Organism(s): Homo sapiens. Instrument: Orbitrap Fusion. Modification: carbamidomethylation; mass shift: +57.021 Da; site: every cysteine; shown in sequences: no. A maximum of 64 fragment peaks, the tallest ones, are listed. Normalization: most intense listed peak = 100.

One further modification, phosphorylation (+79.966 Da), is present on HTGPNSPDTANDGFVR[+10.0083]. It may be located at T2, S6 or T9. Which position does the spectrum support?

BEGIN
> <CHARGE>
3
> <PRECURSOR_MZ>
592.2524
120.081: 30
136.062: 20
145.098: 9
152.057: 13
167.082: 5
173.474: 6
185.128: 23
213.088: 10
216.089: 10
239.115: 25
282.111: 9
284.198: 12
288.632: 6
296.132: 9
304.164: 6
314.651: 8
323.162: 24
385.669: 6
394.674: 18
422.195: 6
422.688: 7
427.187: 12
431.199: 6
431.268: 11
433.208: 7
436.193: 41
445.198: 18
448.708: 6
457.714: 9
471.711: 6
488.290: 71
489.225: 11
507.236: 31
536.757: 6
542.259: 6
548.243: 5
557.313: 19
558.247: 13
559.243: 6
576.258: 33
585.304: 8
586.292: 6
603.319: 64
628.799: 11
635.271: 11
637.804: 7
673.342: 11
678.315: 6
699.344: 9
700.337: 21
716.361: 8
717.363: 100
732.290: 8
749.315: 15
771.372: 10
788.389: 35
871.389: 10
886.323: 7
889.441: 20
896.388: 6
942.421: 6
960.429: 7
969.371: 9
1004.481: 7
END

The answer is S6, corresponding to HTGPNS[+79.9663]PDTANDGFVR[+10.0083]. ion(s): b8 at 886.323, y8 at 889.441 and y9 at 1004.481 | fits: S6 | does not fit: T9. Ion evidence (b2 at 239.115, b3 at 296.132 and b5 at 507.236) fits S6, not T2.

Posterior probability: 0.99
Marked peaks: 120.081 -> immonium F, 185.128 -> y1, 213.088 -> internal PD, 239.115 -> b2, 284.198 -> y2, 288.632 -> b6-H3PO4(2+), 296.132 -> b3, 304.164 -> internal GFV, 394.674 -> b8-H3PO4(2+), 431.268 -> y3, 445.198 -> b9-H3PO4(2+), 488.290 -> y4, 489.225 -> b5-H2O, 507.236 -> b5, 542.259 -> y10-H2O(2+), 576.258 -> b6-H3PO4, 585.304 -> y5-H2O, 586.292 -> y5-NH3, 603.319 -> y5, 699.344 -> y6-H2O, 700.337 -> y6-NH3, 717.363 -> y6, 771.372 -> y7-NH3, 788.389 -> y7, 886.323 -> b8, 889.441 -> y8, 960.429 -> b10-H3PO4, 969.371 -> b9-H2O, 1004.481 -> y9